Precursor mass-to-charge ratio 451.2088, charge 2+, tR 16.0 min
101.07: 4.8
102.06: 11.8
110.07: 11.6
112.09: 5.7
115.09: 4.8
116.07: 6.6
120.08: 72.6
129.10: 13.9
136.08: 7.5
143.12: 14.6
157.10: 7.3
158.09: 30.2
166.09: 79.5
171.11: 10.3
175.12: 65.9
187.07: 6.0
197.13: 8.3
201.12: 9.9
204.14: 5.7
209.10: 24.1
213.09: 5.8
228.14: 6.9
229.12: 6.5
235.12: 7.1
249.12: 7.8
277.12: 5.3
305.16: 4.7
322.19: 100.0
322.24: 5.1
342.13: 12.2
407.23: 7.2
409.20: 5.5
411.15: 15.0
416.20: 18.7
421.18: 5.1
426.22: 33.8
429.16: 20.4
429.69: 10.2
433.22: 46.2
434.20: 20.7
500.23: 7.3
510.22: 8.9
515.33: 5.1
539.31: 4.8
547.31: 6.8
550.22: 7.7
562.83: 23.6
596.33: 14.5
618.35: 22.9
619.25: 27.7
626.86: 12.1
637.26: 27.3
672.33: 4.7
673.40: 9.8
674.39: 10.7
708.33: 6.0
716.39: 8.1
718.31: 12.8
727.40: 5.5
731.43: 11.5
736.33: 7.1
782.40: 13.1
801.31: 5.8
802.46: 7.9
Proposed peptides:
1) AHPDESVF | 0.95
Explained intensity: 32%
Bond coverage: 5 of 7
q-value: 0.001
Source protein: Prephenate dehydratase (pheA, A0A8S0Y2P9)
Protein positions: 277-284
Species: Acididesulfobacillus acetoxydans
Neutral mass: 900.403 Da
Residues the ladder does not order: A1-H2, P3-D4
Assigned peaks: 166.09 = y1, 209.10 = b2, 421.18 = b4, 550.22 = b5, 637.26 = b6, 736.33 = b7, 619.25 = b6-H2O, 718.31 = b7-H2O, 708.33 = a7, 342.13 = internal-PDE, 429.16 = internal-PDES, 102.06 = immonium E, 110.07 = immonium H, 120.08 = immonium F

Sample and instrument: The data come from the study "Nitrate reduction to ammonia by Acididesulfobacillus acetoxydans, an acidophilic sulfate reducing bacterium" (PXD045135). Species sampled: Acididesulfobacillus acetoxydans. Sample details: strain: DSM 29876; material: cells; medium: anoxic basal medium with glycerol and yeast extract; time: mid-exponential phase; treatment: nitrate as electron acceptor (20 mM nitrate). Proteins were cut into peptides with trypsin. Acquired on Orbitrap Exploris 480 with HCD.